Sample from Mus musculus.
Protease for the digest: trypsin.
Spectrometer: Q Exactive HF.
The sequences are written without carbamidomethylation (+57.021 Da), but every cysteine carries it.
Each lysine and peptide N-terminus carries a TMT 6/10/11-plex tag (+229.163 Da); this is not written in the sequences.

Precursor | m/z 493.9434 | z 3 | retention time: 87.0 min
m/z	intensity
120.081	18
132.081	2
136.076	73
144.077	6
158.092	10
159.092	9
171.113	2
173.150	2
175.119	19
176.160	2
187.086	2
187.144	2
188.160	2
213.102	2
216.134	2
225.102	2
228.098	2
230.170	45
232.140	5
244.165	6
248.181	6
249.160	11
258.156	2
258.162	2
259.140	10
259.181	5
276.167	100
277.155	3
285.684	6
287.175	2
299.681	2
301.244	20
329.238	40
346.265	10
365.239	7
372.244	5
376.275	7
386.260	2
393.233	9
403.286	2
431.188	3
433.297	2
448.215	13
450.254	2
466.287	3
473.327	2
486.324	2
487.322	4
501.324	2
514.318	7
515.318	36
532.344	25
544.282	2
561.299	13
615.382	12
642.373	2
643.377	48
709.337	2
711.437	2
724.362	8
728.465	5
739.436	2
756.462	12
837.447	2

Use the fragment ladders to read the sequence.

Neutral mass 1478.808 Da (precursor m/z 493.9434, 3+).

Stepping through the y ions from the C-terminus, beginning from water plus a proton (19.018):
y1 175.119: +156.101 = R
y2 276.167: +101.048 = T
y4 448.215: +172.048 = a gap that may be D + G (this step gives no order)
y5 561.299: +113.084 = L/I
y6 724.362: +163.063 = Y
y7 837.447: +113.085 = L/I
The last y ion falls 642.37 short of MH+, which corresponds to a gap, not read here

b ladder, read from the N-terminal end, beginning with a proton (1.007):
b1 329.238: +328.231 = V with the terminal +229.16
b2 515.318: +186.080 = W
b3 643.377: +128.059 = Q
b4 756.462: +113.085 = L/I

These singly charged ions give only part of the sequence: VWQLYL[172.048]TR. L = Leu or Ile.

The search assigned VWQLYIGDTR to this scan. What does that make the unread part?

Gap 172.048 -> GD (172.048)
Whole peptide: calculated 1478.808 Da, measured 1478.808.

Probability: 0.99
Annotated peaks: 175.12 y1; 276.17 y2; 448.22 y4; 561.30 y5; 724.36 y6; 837.45 y7; 329.24 b1; 515.32 b2; 643.38 b3; 756.46 b4; 158.09 y1-NH3; 258.16 y2-H2O; 259.14 y2-NH3; 431.19 y4-NH3; 739.44 b4-NH3; 301.24 a1; 487.32 a2; 615.38 a3; 728.47 a4; 171.11 internal-IG; 249.16 internal-LY-CO; 277.16 internal-LY; 136.08 imm Y; 159.09 imm W; 230.17 intact tag